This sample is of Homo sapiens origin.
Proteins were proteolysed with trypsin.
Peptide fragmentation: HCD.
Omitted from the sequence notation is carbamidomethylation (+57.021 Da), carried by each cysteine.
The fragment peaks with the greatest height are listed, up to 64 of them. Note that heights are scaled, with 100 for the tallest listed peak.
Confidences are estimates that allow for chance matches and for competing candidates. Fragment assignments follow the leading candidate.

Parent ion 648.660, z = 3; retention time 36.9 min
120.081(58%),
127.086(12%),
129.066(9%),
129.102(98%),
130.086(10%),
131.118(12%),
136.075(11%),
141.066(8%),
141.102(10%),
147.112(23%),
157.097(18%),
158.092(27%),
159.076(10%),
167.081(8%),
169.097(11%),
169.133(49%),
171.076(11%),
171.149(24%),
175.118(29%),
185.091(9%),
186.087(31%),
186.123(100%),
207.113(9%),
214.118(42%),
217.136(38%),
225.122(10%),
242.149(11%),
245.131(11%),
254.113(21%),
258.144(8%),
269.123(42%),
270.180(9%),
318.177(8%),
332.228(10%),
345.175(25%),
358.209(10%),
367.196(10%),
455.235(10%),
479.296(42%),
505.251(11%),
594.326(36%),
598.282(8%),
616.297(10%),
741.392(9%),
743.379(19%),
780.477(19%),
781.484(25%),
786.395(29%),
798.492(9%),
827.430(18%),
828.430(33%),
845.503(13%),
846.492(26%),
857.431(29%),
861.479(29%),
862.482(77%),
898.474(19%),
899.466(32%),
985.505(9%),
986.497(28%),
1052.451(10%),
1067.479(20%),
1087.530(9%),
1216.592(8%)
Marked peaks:
  147.11 y1 +K
  332.23 y3 +GK
  479.30 y4 +F
  594.33 y5 +N(+0.98)
  741.39 y6 +F
  828.43 y7 +S
  899.47 y8 +A
  986.50 y9 +S
  1087.53 y10 +T
  345.18 b3 +KTD
  616.30 b6 +PSS
  786.40 b8 +LG
  857.43 b9 +A
  129.10 y1-H2O
  130.09 y1-NH3
  598.28 b6-H2O
  242.15 int. LGA
  258.14 int. SLG
  120.08 imm. F
Assignment: KTDPSSLGATSASFN(+0.98)FGKK (99%)
Bonds covered: 12 of 18
Taxon: Homo sapiens
Measured neutral mass: 1942.958 Da
Order not shown by the fragments: K1-D3, P4-S6, L7-G8, G17-K18